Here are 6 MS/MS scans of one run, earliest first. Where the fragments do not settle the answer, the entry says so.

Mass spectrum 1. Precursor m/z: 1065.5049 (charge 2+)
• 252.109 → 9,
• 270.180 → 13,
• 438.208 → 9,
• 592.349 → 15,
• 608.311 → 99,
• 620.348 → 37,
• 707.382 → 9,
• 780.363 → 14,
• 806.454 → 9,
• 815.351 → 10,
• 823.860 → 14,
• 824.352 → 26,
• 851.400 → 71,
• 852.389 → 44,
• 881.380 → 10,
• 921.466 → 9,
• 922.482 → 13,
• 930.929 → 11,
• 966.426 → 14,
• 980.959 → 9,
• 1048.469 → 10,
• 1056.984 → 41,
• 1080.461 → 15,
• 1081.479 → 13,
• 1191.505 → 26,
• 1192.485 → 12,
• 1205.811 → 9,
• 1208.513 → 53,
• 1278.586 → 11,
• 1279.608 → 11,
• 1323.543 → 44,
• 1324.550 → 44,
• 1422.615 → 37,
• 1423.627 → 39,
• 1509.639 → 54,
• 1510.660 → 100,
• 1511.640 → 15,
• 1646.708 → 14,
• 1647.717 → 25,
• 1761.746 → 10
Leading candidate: unassigned

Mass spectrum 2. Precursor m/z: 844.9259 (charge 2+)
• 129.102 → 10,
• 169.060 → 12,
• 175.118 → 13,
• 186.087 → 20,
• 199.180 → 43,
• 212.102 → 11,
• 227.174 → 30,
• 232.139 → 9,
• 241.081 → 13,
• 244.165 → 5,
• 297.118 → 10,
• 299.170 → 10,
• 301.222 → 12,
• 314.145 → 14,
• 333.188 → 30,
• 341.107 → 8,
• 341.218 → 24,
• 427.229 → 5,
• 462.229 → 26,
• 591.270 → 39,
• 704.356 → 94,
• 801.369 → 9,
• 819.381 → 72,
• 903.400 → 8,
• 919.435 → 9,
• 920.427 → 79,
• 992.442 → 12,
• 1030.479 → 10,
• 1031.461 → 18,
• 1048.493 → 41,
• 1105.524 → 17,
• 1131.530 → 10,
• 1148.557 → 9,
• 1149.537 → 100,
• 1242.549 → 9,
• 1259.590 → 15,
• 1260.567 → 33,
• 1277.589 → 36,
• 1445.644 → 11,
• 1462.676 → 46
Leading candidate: unassigned

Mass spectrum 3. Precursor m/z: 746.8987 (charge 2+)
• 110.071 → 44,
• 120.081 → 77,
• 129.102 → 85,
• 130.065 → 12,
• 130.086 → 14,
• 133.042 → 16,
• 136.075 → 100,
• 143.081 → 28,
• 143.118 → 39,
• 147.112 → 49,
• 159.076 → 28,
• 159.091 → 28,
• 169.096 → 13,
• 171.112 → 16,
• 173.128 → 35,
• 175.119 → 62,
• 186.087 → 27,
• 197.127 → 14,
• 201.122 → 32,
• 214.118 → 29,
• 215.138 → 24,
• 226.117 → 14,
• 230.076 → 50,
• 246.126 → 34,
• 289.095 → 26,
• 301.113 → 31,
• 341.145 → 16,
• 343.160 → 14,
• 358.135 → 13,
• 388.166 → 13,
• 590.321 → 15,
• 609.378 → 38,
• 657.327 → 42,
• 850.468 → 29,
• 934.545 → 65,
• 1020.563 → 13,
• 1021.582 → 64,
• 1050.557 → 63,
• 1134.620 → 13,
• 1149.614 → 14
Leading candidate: DNAGLSPLDHALIR selected as M+1 [fairly high, 90%]
Marked peaks:
110.07	Imm-H
175.12	y(1)
230.08	b(2)
301.11	b(3)
358.14	b(4)
609.38	y(5)
934.55	y(8)
1021.58	y(9)

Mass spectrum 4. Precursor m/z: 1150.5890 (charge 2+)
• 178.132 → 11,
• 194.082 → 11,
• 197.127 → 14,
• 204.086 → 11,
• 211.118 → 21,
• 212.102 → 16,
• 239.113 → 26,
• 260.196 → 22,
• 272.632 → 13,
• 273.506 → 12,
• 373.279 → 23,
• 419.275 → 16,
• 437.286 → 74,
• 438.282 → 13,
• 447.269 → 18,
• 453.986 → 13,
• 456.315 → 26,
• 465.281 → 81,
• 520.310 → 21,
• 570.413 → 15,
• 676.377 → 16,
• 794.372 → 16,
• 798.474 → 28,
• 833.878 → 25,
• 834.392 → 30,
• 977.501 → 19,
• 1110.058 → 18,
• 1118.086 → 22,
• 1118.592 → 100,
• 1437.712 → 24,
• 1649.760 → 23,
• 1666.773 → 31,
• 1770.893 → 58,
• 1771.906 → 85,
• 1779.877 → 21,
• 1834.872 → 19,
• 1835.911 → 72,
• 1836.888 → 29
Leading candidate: no peptide assigned
A peptide near this m/z would explain some peaks: IITHPNFNGNTLDNDIM[Oxidation]LIK, 2+, precursor 1150.09. Ions: y(2) 260.20, y(3) 373.28, b(4) 465.28, b(6) 676.38, y(8) 977.50, b(13) 1437.71, b(15) 1666.77, b(16) 1779.88

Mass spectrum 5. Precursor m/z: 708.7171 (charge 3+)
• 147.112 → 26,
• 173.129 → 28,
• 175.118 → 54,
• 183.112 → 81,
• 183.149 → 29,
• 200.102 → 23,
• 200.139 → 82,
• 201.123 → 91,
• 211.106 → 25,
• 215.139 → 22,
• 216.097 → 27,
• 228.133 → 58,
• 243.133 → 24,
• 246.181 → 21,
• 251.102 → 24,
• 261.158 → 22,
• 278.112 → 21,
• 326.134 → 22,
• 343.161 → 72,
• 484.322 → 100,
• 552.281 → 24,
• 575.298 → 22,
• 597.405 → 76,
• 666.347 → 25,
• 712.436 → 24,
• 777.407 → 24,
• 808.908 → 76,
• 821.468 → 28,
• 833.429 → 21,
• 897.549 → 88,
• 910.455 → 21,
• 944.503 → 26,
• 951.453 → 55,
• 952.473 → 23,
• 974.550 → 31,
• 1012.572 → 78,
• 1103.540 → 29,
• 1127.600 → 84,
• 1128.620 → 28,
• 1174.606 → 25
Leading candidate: no confident match

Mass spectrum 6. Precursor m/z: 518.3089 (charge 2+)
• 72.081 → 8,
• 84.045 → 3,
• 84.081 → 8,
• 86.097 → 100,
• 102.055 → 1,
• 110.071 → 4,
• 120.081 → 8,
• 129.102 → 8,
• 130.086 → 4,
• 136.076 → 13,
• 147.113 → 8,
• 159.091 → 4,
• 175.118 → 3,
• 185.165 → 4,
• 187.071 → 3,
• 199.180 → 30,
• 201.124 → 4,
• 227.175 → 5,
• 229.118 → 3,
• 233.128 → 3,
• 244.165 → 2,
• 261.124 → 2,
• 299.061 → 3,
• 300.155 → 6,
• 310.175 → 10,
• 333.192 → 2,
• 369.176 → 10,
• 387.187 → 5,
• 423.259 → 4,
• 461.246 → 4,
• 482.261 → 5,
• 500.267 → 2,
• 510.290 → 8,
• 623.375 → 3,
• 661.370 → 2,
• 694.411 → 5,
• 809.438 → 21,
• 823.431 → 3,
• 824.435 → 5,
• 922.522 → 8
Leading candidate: none found

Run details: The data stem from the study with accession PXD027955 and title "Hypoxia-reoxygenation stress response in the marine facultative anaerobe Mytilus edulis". Sample from Mytilus edulis. Sample details: material: digestive gland mitochondria; extract: phosphoprotein enrichment; treatment: normoxic control. The enzyme used for digestion was trypsin. Source instrument: Q Exactive.